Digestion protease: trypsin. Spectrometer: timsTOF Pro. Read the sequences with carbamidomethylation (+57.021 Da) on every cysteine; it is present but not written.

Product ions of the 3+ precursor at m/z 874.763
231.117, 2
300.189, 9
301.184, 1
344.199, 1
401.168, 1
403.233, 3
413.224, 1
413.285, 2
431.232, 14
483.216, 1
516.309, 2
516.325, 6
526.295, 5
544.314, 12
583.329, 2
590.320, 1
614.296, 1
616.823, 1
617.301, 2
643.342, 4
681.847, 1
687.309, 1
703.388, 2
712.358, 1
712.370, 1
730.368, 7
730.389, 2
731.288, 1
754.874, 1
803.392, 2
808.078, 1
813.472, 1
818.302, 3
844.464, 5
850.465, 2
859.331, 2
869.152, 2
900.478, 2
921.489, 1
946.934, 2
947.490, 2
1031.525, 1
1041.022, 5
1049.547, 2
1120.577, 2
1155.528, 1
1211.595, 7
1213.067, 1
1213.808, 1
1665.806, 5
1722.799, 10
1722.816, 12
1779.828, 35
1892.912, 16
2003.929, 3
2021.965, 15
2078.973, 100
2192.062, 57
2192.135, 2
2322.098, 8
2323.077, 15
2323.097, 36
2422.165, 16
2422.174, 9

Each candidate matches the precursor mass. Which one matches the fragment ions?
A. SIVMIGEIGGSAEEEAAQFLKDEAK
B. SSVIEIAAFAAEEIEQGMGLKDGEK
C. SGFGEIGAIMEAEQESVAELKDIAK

A fits best. Count the b and y ions that match: 19 for A, 0 for B and 1 for C.

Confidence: firm, 99%
Fragment annotation:
int VM: 231.117
b(3): 300.189
int IVM: 344.199
int EEAA: 401.168
a(4): 403.233
b(4)-18: 413.224
b(4): 431.232
b(5): 544.314
b(6)-18: 583.329
y(5): 590.320
y(11)-17^2+: 616.823
y(6): 703.388
b(7)-18: 712.370
b(7): 730.389
y(7): 850.465
b(9): 900.478
y(9): 1049.547
y(23)^2+: 1211.595
y(15): 1665.806
y(16): 1722.816
y(17): 1779.828
y(18): 1892.912
y(19)-18: 2003.929
y(19): 2021.965
y(20): 2078.973
y(21): 2192.062
y(22): 2323.097
y(23): 2422.174